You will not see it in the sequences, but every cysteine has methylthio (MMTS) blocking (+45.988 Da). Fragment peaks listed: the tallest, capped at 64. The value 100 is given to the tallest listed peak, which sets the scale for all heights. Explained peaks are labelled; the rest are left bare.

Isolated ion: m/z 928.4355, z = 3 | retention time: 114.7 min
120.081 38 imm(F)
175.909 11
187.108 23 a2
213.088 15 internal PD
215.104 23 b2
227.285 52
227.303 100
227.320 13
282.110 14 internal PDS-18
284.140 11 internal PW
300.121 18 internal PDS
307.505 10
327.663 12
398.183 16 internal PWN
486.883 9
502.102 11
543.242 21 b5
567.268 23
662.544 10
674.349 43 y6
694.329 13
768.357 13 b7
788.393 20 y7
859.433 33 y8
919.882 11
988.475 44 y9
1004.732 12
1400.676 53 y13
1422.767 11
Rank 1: DVVDNPQPWNAFPDSIEANPLDSSR 0.90
Error: +0.4 ppm
Share of listed intensity explained: 56%
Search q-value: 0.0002
Order not shown by the fragments: D1-V2, V3-N5, P6-Q7, P8-F12, P13-I16, P20-R25

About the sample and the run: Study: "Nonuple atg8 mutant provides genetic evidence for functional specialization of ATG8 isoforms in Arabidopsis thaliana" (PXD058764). Derived from Arabidopsis thaliana. Digested with trypsin. The measurements used Orbitrap Exploris 480 as the mass spectrometer and HCD for fragmentation.